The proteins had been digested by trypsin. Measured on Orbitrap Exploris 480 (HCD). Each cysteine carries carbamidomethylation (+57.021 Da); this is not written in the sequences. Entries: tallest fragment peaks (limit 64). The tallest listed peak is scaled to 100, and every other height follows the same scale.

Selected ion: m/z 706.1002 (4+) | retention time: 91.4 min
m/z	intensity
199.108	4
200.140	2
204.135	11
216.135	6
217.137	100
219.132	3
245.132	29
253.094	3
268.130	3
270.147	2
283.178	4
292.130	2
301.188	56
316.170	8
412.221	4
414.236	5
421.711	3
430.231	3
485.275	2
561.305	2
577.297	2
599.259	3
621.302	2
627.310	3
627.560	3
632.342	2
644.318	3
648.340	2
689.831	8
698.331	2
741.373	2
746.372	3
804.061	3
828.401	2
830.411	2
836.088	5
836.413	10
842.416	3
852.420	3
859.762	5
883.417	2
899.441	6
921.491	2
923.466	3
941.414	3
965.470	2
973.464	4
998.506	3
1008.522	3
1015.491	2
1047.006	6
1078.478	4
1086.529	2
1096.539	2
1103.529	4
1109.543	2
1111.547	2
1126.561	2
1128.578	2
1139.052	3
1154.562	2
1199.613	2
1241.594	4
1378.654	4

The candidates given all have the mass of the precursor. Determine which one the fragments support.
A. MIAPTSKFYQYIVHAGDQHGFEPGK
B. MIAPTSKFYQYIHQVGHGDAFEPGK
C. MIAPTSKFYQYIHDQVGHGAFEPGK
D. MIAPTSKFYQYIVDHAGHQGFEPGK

Answer: C, MIAPTSKFYQYIHDQVGHGAFEPGK. b and y ion matches: 16 for A, 18 for B, 22 for C and 16 for D.

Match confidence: almost certain
Labelled peaks:
217.137,a2
301.188,y3
245.132,b2
204.135,y2
689.831,y13++
316.170,b3
899.441,y9
216.135,internal-SK
1047.006,y18++
414.236,internal-PTSK
859.762,y23+++
199.108,internal-PT
283.178,y3-H2O
412.221,y4-H2O
1241.594,y12
1378.654,y13
973.464,y17++
627.560,y22++++ isotope
430.231,y4
842.416,y8
627.310,y22++++
998.506,y10
253.094,internal-HD
746.372,y14++
421.711,y8++
648.340,y6
621.302,y12++
1154.562,y20++
292.130,internal-YQ
698.331,y18+++
1126.561,y11
883.417,y16-NH3++
561.305,internal-PTSKF
577.297,y5
1109.543,y11-NH3
270.147,internal-APT